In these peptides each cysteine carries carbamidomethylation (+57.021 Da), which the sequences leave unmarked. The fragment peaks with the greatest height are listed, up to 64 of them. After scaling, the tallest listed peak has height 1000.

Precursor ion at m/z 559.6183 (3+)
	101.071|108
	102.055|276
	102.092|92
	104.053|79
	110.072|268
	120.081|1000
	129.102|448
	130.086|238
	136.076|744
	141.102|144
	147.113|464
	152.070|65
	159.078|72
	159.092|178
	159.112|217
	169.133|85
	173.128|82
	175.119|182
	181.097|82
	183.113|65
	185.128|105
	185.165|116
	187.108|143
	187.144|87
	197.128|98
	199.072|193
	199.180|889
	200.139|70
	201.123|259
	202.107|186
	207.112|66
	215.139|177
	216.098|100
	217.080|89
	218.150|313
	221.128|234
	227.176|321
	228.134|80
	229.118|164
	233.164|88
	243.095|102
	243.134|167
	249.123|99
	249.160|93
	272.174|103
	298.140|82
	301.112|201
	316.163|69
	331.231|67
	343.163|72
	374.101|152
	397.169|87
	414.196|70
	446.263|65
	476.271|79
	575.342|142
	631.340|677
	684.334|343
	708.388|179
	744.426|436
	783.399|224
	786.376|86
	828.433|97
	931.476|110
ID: LLESVEDM(ox)LANDIAK (prob. 0.99)
Modified residues: oxidation on M8 | Monoisotopic mass: 1675.8339 Da | Precursor error: -0.5 ppm | Protein: EH domain-containing protein 1 (ehd1b, Q66HW2) | Protein positions: 377-391
Ion assignments:
147.113  y1
218.150  y2
331.231  y3
446.263  y4
631.340  y6
744.426  y7
227.176  b2
786.376  b7
129.102  y1-H2O
130.086  y1-NH3
200.139  y2-H2O
201.123  y2-NH3
199.180  a2
301.112  internal AND
343.163  internal NDI
414.196  internal LAND
102.055  imm(E)
104.053  imm(M)

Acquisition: Species sampled: Danio rerio. Recorded for this sample: material: larval heads. Digested with trypsin. The measurements were made on Q Exactive. Note that fragments of known charge are reported as if singly charged.